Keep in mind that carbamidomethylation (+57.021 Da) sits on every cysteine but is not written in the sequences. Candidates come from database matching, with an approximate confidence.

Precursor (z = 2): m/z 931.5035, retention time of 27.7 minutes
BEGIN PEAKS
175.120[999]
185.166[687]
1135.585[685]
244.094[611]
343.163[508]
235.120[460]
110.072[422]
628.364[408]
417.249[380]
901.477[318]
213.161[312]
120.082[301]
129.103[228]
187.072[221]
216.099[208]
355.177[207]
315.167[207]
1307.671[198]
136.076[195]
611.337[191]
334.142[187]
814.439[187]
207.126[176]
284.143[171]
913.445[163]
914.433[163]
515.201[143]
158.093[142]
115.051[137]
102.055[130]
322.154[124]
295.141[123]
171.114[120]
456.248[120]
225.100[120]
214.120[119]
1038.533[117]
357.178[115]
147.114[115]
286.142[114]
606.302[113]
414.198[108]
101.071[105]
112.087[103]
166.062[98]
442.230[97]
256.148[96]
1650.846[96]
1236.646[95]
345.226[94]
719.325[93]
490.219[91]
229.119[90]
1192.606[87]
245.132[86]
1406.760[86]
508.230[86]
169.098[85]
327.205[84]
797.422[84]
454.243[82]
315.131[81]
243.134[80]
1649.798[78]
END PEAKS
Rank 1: IVGGEVATPHSWPWAVR, probability 99%
Molecular formula: C87H128N24O22; Bonds covered: 11 of 16
Assignments:
- 175.120: y1
- 345.226: y3
- 628.364: y5
- 814.439: y6
- 901.477: y7
- 1038.533: y8
- 1135.585: y9
- 1307.671: y11
- 213.161: b2
- 327.205: b4
- 456.248: b5
- 158.093: y1-17
- 611.337: y5-17
- 185.166: a2
- 115.051: int(GG)
- 171.114: int(VA)
- 187.072: int(GE)
- 207.126: int(PH-28)
- 214.120: int(VGG)
- 225.100: int(HS)
- 229.119: int(EV)
- 235.120: int(PH)
- 244.094: int(GGE)
- 256.148: int(WP-28)
- 284.143: int(WP)
- 286.142: int(GEV)
- 322.154: int(PHS)
- 343.163: int(VGGE)
- 355.177: int(PWA)
- 357.178: int(GEVA)
- 508.230: int(PHSW)
- 102.055: immonium E
- 110.072: immonium H
- 112.087: immonium R-17

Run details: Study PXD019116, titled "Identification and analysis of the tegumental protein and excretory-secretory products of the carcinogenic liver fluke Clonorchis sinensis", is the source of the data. Species in the dataset: Rattus norvegicus and Clonorchis sinensis. Digestion protease: trypsin. MS used: LTQ Orbitrap Elite.